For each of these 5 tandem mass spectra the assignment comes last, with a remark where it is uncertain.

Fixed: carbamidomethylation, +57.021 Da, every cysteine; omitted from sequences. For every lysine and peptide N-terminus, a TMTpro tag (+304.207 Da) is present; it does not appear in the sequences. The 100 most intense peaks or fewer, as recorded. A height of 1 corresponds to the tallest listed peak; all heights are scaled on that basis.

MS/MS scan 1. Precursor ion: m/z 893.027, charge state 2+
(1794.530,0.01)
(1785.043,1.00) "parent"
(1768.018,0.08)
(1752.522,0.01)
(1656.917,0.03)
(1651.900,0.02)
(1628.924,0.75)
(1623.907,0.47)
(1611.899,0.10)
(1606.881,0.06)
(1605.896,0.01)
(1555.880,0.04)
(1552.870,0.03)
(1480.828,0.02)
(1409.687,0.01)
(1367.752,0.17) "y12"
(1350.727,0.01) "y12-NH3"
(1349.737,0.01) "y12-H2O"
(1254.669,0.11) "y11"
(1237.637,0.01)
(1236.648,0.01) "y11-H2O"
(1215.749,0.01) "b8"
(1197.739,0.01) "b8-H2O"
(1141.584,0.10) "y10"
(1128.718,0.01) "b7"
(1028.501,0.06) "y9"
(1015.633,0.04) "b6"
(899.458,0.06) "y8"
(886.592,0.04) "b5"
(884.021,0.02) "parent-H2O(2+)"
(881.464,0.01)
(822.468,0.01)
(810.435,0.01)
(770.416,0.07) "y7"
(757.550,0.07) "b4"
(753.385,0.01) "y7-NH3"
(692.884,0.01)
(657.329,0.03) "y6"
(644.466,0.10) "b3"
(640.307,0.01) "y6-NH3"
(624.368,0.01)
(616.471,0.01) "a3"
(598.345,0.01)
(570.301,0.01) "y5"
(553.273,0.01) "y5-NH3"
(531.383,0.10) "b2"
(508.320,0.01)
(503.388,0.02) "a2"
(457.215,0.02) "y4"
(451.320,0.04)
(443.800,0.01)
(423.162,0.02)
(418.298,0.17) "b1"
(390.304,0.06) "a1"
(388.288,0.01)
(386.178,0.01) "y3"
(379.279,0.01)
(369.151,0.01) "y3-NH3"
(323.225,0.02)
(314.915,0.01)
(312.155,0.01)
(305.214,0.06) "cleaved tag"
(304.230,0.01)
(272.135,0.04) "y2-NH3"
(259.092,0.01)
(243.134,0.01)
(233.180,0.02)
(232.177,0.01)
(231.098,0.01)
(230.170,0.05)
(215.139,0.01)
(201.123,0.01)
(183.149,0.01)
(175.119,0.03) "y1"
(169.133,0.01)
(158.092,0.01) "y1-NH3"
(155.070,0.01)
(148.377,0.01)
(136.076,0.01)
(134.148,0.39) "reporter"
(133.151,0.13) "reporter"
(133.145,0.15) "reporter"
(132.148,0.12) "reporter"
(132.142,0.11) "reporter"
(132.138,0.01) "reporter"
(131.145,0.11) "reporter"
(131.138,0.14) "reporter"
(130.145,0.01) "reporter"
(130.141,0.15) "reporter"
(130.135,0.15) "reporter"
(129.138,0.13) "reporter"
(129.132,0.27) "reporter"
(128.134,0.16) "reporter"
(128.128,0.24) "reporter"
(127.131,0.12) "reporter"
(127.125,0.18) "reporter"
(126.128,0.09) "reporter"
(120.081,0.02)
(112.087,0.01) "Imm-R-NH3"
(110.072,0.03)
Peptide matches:
#1 LLLLEELSLAD[Dehydrated]NR	probable
Protein: Mimecan (OGN, A0A9F2N9E9)
Taxon: Python bivittatus

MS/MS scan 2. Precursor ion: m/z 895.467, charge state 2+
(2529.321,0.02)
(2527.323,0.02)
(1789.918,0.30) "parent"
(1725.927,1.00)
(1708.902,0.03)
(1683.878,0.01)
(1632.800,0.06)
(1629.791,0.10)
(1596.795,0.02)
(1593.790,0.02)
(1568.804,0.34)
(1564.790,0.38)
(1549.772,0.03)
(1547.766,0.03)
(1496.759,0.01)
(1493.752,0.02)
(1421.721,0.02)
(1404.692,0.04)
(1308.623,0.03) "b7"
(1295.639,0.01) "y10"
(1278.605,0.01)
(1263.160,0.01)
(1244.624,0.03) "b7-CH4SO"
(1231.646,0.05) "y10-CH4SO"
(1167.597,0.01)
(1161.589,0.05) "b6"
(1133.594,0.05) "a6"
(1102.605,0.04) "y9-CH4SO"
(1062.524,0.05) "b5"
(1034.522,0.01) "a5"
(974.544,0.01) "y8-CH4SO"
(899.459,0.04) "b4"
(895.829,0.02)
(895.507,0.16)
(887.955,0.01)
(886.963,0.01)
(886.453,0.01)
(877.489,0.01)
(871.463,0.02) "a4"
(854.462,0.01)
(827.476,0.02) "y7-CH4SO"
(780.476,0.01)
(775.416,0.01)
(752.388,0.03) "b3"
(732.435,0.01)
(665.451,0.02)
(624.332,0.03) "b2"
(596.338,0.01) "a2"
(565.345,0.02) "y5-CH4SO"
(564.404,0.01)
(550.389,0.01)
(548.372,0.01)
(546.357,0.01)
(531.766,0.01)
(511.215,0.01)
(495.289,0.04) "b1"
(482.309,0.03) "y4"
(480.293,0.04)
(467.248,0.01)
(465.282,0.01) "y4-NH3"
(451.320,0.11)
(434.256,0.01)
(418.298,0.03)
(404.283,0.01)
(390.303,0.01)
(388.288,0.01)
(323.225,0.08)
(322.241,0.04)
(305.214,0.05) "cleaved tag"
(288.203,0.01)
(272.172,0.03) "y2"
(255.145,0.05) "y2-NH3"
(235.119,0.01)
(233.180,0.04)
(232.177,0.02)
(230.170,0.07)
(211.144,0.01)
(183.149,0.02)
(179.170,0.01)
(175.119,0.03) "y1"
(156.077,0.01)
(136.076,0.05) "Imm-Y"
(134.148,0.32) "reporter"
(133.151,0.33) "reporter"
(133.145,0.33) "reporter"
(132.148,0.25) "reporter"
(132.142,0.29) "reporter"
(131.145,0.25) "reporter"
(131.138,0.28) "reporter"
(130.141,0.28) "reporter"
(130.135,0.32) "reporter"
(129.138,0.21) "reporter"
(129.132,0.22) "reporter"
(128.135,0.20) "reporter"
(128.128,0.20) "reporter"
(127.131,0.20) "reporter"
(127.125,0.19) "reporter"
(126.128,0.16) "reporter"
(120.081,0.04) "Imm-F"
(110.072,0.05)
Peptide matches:
#1 W[Trp->Kynurenin]EQFYVM[Oxidation]PLPR	possible

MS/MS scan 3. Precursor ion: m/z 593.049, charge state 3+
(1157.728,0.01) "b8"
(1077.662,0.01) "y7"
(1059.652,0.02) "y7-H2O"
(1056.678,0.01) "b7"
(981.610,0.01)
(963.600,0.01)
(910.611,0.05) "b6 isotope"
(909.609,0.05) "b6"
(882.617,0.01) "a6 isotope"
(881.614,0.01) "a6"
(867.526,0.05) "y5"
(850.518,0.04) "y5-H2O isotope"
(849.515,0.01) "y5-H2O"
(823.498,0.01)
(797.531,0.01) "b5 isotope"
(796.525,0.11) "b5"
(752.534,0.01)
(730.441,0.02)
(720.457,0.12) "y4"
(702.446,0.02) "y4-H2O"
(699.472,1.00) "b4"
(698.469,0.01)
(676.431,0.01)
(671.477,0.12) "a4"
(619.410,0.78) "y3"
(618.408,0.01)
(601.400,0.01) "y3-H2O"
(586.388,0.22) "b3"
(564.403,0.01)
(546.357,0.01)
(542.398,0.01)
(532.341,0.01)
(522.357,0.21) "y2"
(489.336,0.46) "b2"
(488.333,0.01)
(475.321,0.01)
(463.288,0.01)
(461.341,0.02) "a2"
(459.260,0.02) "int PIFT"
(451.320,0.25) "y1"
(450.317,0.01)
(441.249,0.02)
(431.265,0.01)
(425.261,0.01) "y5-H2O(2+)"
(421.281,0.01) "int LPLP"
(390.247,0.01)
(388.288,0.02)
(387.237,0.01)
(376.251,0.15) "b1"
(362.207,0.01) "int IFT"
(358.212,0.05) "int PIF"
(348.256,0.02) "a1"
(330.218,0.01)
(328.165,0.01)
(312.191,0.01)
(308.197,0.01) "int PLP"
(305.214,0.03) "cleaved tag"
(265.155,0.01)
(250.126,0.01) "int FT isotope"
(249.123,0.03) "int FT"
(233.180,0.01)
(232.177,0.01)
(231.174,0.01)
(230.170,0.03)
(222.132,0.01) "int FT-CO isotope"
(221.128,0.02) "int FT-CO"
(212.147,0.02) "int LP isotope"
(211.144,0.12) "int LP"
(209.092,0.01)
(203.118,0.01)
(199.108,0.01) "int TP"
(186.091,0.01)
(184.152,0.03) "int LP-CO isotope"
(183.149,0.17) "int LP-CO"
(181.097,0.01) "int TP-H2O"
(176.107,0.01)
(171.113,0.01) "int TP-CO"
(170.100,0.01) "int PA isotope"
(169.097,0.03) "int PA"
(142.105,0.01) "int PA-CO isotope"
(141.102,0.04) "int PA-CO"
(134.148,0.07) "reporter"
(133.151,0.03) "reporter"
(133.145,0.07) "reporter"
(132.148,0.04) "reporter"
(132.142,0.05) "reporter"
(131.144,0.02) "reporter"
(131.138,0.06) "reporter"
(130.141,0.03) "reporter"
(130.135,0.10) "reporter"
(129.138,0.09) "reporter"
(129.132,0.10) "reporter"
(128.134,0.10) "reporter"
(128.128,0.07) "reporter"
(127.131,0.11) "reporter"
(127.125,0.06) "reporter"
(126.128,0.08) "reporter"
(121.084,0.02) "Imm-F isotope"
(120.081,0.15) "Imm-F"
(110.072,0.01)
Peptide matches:
#1 ALPLPIFTPAK at M+1	confident
Protein: Telethonin (TCAP, A0A9F2NQ23)
Taxon: Python bivittatus

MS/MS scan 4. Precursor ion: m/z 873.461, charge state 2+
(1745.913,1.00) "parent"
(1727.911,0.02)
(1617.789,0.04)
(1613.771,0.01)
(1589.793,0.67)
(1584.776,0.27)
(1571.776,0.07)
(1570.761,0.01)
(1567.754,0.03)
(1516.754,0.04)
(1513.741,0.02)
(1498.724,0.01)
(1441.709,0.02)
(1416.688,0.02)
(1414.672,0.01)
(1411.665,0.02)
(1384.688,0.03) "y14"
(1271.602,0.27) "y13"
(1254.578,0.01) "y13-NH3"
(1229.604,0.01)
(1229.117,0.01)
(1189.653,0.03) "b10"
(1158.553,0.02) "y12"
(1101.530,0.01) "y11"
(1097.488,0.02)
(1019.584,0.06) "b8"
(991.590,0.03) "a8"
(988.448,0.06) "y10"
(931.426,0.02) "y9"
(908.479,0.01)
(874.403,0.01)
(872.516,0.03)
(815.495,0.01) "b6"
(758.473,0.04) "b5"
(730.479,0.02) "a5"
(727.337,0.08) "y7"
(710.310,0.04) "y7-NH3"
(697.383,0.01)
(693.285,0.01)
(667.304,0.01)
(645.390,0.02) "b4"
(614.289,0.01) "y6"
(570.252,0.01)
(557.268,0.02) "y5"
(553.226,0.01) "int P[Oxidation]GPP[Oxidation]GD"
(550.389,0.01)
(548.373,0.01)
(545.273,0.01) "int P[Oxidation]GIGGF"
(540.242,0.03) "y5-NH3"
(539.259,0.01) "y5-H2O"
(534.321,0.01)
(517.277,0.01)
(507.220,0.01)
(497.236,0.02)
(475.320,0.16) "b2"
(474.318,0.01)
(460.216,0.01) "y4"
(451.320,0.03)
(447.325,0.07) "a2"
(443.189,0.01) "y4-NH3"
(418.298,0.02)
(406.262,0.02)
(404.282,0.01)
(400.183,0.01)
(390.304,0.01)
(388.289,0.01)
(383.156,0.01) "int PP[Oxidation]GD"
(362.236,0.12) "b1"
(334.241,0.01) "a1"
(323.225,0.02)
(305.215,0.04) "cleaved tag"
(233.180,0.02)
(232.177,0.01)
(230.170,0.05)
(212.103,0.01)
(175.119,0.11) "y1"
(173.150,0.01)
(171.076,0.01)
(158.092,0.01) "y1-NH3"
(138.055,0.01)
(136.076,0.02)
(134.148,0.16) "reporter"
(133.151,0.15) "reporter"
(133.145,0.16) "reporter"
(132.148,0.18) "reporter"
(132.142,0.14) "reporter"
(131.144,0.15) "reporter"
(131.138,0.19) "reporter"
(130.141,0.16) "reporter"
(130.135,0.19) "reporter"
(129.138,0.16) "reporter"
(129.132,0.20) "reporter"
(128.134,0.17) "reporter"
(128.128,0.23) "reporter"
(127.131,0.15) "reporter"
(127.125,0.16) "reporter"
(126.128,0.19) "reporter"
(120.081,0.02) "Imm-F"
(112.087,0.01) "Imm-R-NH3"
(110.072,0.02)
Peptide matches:
#1 GLP[Oxidation]GIGGFP[Oxidation]GPP[Oxidation]GDR	likely

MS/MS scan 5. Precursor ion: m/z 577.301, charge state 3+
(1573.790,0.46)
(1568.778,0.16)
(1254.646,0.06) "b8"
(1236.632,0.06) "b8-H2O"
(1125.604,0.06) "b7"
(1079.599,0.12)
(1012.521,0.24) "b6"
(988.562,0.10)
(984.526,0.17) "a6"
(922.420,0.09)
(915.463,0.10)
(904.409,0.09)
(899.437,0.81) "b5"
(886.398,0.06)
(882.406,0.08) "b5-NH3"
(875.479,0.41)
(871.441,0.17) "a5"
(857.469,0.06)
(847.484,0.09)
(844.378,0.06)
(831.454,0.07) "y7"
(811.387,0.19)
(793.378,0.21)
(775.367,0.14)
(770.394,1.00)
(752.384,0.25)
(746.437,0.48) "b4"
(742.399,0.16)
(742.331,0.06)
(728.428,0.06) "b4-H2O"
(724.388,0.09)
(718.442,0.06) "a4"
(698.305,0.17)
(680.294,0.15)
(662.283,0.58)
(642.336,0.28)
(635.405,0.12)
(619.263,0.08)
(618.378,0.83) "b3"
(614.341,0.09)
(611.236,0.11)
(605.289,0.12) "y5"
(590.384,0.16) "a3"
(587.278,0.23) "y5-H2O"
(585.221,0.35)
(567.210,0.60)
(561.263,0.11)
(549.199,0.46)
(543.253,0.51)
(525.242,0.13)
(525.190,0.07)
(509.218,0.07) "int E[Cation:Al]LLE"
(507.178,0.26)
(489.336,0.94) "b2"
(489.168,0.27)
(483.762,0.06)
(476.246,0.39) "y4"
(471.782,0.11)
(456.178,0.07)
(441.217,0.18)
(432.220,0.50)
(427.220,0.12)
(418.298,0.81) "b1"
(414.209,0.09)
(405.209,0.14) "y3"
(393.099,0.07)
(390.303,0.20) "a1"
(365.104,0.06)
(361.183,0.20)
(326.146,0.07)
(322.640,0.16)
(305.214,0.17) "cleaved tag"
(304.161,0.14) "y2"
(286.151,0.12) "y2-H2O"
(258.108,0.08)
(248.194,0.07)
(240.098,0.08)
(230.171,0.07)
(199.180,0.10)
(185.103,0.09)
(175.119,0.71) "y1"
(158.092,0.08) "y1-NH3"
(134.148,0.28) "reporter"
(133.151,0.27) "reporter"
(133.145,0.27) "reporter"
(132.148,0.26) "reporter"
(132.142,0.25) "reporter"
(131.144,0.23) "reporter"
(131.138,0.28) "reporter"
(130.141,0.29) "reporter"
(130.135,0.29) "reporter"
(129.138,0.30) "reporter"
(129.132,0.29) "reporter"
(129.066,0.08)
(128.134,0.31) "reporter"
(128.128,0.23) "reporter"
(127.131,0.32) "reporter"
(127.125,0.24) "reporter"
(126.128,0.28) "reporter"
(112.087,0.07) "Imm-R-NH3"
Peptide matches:
#1 LAEQELLEATER plus an aluminium ion in place of three protons (+23.958 Da), site not determined	probable
Protein: Myosin heavy chain, cardiac muscle isoform isoform X3 (LOC103050634, A0A9F2QWV4)
Taxon: Python bivittatus

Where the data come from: The origin of the sample is Python bivittatus. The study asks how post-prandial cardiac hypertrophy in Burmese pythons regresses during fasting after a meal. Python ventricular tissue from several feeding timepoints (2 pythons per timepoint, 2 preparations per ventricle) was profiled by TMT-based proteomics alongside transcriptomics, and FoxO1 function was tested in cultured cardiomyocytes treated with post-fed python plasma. The protein sample was treated with trypsin for digestion. Spectra were acquired on Q Exactive HF-X. These are deconvoluted peaks, so an ion of higher charge, the precursor included, can appear at its 1+ m/z.